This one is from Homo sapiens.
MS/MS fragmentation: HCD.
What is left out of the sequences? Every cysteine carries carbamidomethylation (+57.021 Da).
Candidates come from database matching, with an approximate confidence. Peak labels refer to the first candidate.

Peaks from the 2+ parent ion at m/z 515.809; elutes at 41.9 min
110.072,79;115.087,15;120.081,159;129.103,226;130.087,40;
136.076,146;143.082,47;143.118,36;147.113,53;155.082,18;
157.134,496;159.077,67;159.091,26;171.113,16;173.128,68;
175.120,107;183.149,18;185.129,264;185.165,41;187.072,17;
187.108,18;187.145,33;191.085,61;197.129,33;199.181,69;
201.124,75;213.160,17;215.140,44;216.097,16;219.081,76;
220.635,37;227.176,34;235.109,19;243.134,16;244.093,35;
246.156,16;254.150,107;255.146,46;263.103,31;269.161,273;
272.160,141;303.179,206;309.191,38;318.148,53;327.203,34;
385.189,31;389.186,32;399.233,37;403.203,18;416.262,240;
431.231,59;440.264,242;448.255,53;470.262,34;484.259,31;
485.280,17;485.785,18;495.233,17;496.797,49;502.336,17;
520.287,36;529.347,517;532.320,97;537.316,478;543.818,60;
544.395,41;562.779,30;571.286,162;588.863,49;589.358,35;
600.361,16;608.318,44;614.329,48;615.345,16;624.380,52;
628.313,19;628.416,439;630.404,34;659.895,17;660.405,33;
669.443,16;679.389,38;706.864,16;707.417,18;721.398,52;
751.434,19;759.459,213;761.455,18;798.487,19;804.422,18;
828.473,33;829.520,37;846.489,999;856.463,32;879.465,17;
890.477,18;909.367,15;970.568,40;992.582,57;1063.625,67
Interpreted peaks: 175.120 is y1, 246.156 is y2, 303.179 is y3, 416.262 is y4, 529.347 is y5, 628.416 is y6, 759.459 is y7, 846.489 is y8, 185.129 is b2, 272.160 is b3, 403.203 is b4, 399.233 is y4-NH3, 828.473 is y8-H2O, 254.150 is b3-H2O, 385.189 is b4-H2O, 484.259 is b5-H2O, 157.134 is a2, 143.118 is internal LG-CO, 171.113 is internal LG, 173.128 is internal LS-CO, 185.165 is internal VL-CO, 191.085 is internal SM-CO, 199.181 is internal LL-CO, 201.124 is internal LS, 213.160 is internal VL, 219.081 is internal SM, 227.176 is internal LL, 318.148 is internal SMV, 431.231 is internal LSMV
First choice: ALSMVLLGAR
Estimated probability: 0.99
Other possibilities: none in contention
Modified residues: none; Calculated mass: 1029.6005 Da; Intensity explained: 54%; Bonds covered: 8 of 9; Protein: Serpin B11 (SERPINB11, Q96P15); Protein positions: 38-47; Protein's organism: Homo sapiens; Residues the ladder does not order: A1-L2